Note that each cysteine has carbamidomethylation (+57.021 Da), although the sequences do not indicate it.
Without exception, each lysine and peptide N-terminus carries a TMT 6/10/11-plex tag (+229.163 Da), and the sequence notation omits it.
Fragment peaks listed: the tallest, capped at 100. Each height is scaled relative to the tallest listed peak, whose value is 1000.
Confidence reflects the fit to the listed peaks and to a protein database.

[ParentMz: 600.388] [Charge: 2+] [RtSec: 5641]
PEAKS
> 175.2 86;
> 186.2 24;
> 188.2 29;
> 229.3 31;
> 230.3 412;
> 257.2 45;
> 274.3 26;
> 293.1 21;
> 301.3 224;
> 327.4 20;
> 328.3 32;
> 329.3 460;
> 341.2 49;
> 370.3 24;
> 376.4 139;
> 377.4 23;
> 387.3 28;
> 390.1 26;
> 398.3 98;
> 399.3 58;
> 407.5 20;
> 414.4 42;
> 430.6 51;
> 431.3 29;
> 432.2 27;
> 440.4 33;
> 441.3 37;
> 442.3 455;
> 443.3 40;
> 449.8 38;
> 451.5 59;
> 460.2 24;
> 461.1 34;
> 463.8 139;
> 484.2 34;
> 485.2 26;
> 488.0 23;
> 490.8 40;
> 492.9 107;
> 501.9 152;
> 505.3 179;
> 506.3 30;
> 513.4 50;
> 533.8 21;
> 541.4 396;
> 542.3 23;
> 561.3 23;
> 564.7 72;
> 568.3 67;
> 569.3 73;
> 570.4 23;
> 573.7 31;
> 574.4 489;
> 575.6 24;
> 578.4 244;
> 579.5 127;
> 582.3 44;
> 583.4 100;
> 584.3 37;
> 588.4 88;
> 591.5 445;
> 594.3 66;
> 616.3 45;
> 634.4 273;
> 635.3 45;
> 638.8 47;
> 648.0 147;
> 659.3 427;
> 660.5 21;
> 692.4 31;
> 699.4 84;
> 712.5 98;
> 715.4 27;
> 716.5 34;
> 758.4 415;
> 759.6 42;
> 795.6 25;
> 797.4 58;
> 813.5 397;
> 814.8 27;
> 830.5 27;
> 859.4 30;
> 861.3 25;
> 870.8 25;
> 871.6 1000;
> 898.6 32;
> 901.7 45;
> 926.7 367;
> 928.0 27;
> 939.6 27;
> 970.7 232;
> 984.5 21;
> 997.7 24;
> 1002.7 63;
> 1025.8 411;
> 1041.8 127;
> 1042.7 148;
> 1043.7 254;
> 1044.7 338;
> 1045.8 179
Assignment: VLVGTNLVR
Probability correct: 99%
PTMs: only the fixed ones
Elemental formula: C51[13C]4H99N14[15N]O14
Intensity explained: 48%
Bonds covered: 7 of 8
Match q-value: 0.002
Species: Paratrimastix pyriformis
Observed mass: 1198.761 Da
Peak identities: y1 at 175.2, y2-NH3 at 257.2, y2 at 274.3, a1 at 301.3, b1 at 329.3, y3-NH3 at 370.3, y3 at 387.3, a2 at 414.4, b2 at 442.3, b2 13C at 443.3, a3 at 513.4, b3 at 541.4, b3 13C at 542.3, prec-H2O^2+ at 591.5, y6 at 659.3, b5 at 699.4, y7 at 758.4, y7 13C at 759.6, b6-H2O at 795.6, b6 at 813.5, y8 at 871.6, b7 at 926.7, b8 at 1025.8

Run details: The analysed material came from Paratrimastix pyriformis. The sample: material: cells; tmt channels: differential centrifugation subcellular fractions (LOPIT). The peptides come from proteins digested with trypsin. The instrument was Orbitrap Fusion, and the fragmentation method was CID. Fragment masses are of low resolution, good to about 0.5 m/z.